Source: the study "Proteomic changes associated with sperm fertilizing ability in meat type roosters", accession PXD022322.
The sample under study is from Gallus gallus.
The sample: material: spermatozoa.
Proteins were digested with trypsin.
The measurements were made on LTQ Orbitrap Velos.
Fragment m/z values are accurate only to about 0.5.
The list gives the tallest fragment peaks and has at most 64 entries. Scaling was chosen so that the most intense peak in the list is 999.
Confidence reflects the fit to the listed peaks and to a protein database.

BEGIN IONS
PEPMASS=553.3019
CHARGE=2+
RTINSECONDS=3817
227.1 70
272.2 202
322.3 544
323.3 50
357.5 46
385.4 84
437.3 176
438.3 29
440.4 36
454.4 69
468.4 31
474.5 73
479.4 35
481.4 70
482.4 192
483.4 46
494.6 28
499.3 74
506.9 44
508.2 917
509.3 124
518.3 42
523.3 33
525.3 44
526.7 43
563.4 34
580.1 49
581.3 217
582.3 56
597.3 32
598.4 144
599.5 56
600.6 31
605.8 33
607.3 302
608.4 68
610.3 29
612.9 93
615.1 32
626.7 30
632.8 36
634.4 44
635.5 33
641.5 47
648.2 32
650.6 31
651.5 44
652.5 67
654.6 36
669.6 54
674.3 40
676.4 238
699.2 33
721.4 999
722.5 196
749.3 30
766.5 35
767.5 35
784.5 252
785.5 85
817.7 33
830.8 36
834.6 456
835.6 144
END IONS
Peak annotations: y2 +FR (322.3); y3 +D (437.3); y4 +A (508.2); y5 +V (607.3); y6 +N (721.4); y7 +L (834.6); b3 +TGL (272.2); b4 +L (385.4); b5 +N (499.3); b6 +V (598.4); b7 +A (669.6); b8 +D (784.5); b5-18 (481.4); b5-17 (482.4); b6-17 (581.3); b7-18 (651.5); b7-17 (652.5); b8-18 (766.5); y3 iso1 (438.3); b5-17 iso1 (483.4); y4 iso1 (509.3); b6-17 iso1 (582.3); b6 iso1 (599.5); y5 iso1 (608.4); y6 iso1 (722.5); b8 iso1 (785.5); y7 iso1 (835.6)
Candidate: TGLLNVADFR - confident
Chemical formula: C49H80N14O15; Calculated monoisotopic mass: 1104.5928 Da; Precursor error: -3.2 ppm; Explained intensity: 77%; Species: Gallus gallus; Order not shown by the fragments: T1-L3, F9-R10